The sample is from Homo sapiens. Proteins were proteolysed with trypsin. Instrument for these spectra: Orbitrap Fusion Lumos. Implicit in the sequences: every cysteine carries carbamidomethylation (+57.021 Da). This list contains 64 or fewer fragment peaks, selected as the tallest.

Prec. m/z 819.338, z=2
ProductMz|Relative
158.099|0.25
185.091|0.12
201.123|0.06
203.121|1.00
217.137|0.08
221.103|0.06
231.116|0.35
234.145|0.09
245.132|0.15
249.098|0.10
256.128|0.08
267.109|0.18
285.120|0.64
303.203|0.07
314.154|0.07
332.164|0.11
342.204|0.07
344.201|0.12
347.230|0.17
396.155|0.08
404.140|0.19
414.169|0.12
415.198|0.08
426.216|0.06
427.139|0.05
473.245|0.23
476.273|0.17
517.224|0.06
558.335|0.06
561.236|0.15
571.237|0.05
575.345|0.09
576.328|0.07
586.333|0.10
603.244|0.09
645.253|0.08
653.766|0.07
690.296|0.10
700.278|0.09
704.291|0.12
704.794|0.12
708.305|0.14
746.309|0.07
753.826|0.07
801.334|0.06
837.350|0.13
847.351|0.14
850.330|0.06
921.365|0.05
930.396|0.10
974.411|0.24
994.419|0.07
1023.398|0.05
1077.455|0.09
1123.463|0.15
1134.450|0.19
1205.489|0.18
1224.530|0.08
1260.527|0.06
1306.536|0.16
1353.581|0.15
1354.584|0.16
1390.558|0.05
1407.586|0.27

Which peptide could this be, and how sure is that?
{"MVTTACHEFFEHE": "99%"}

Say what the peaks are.
a2 203.121, y2 285.120, b2 231.116, y11 1407.586, y7 974.411, y8 1134.450, y9 1205.489, y2-H2O 267.109, y10 1306.536, b11 13C 1354.584, y4 561.236, b11 1353.581, y5 708.305, y6 837.350, y3 414.169, y11^2+ 13C 704.794, y11^2+ 704.291, b3 332.164, y5-H2O 690.296, b8 930.396, b9 1077.455, y9^2+ 603.244, b10 1224.530, y3-H2O 396.155, b4-H2O 415.198, y10^2+ 653.766, b3-H2O 314.154, y12^2+ 753.826, b7 801.334

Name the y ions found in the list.
y2, y3, y4, y5, y6, y7, y8, y9, y10, y11 and y12.